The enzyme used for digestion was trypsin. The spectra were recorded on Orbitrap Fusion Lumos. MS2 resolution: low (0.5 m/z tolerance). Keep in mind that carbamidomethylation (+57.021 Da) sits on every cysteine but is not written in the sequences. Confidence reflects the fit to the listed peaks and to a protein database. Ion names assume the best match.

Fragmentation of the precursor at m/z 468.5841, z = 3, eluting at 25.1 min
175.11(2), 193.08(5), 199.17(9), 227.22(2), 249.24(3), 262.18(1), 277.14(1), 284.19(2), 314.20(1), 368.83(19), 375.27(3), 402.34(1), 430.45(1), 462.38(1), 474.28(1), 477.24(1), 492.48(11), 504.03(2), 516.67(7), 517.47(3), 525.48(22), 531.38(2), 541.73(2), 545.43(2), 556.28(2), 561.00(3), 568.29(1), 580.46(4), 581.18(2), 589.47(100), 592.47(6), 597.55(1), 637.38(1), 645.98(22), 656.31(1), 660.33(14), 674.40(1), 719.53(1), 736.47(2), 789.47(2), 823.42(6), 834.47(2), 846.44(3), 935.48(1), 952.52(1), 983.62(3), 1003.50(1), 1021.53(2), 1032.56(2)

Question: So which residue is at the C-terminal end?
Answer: R = arginine.

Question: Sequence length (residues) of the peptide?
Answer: It contains 13 residues.

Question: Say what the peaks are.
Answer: 736.47 = y6, 368.83 = y6(2+), 525.48 = y9(2+), 561.00 = y10(2+), 589.47 = y11(2+), 645.98 = y12(2+), 227.22 = b2, 834.47 = y7-NH3, 580.46 = y11-H2O(2+), 199.17 = a2

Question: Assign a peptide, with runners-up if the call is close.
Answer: IIGAPTDYGANRR (0.99)

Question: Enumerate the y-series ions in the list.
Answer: y6, y9, y10, y11 and y12.

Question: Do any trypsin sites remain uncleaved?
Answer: The sequence shows 1: after R12.